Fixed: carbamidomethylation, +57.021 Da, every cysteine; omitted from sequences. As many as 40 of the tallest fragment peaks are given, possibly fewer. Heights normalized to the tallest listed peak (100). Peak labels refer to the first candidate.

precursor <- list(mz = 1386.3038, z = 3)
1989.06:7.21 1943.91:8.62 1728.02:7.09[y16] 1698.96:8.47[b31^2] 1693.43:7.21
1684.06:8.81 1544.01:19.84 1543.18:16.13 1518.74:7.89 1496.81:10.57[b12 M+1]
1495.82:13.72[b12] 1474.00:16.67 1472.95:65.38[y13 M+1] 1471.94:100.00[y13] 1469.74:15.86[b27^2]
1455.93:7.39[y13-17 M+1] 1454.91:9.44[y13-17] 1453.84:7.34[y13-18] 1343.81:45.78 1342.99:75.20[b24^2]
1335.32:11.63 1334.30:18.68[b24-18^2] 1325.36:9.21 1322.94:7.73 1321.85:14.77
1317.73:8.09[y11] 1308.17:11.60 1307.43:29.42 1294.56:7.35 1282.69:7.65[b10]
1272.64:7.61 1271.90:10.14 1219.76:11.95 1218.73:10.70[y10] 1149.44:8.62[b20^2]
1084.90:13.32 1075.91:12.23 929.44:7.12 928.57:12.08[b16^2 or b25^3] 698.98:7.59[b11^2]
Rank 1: NHEEEMRDLQNVSTGDVN[+0.9840]VEMNAAPGVDLTELLNNMR picked at isotope +1 - 0.35 / NHEEEMRDLQN[+0.9840]VSTGDVNVEMNAAPGVDLTELLNNMR picked at isotope +1 - 0.30 / N[+0.9840]HEEEMRDLQNVSTGDVNVEMNAAPGVDLTELLNNMR picked at isotope +1 - 0.10 / NHEEEMRDLQ[+0.9840]NVSTGDVNVEMNAAPGVDLTELLNNMR picked at isotope +1 - 0.05
Observed mass: 4155.890 Da (M+1 peak)

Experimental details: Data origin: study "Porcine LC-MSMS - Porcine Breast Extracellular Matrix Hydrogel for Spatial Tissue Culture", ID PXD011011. organism=Sus scrofa domesticus. Sample conditions: material: decellularized breast fatty tissue extracellular matrix. The digesting enzyme was trypsin. Mass spectrometer: LTQ Orbitrap Elite. Low-resolution MS/MS; allow 0.5 m/z on fragment masses.